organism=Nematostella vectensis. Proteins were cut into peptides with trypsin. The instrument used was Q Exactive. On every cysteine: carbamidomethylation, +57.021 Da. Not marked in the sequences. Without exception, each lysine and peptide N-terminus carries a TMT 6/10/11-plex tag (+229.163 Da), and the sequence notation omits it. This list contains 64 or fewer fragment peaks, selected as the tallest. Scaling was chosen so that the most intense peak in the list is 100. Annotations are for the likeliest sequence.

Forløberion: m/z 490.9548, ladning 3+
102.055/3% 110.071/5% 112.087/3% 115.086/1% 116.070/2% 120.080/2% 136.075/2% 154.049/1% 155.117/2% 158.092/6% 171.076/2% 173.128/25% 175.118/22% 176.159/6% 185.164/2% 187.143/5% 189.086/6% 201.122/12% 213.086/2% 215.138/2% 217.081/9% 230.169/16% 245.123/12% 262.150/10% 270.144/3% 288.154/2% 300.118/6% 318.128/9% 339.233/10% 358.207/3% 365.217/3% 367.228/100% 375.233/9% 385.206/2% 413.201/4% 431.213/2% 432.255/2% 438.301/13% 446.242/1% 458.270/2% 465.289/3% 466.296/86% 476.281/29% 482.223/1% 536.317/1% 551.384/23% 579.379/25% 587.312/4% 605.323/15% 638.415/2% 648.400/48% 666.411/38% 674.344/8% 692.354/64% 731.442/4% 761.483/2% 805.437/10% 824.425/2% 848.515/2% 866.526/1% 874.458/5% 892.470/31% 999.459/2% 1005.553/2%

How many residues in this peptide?
Length: 11 residues.

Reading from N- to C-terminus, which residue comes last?
Arginine (R).

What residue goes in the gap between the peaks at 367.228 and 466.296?
The spacing of 99.068 matches valine (V), whose residue mass is 99.068.

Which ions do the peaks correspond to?
175.118 y1 +R, 262.150 y2 +S, 375.233 y3 +I, 476.281 y4 +T, 605.323 y5 +E, 692.354 y6 +S, 805.437 y7 +I, 892.470 y8 +S, 1005.553 y9 +I, 367.228 b1 +H, 466.296 b2 +V, 579.379 b3 +I, 666.411 b4 +S, 866.526 b6 +IS, 158.092 y1-NH3, 245.123 y2-NH3, 358.207 y3-NH3, 458.270 y4-H2O, 587.312 y5-H2O, 674.344 y6-H2O, 874.458 y8-H2O, 648.400 b4-H2O, 761.483 b5-H2O, 848.515 b6-H2O, 339.233 a1, 438.301 a2, 551.384 a3, 638.415 a4, 173.128 int. IS-CO, 187.143 int. TI-CO, 189.086 int. SE-CO, 201.122 int. IS, 215.138 int. TI, 217.081 int. SE, 270.144 int. SIS-H2O, 288.154 int. SIS, 300.118 int. SET-H2O, 318.128 int. SET, 431.213 int. ISET, 102.055 Imm-E, 110.071 Imm-H, 112.087 Imm-R-NH3, 230.169 whole tag

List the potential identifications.
1) HVISISETISR, probability 99%

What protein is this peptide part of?
VWFA domain-containing protein (NEMVEDRAFT_v1g98739, A7RZA7), residues 38 to 48.

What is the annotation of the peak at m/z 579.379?
The signal at m/z 579.379 corresponds to b3, namely the first 3 residues (HVI), charge 1+.

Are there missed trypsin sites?
No, none.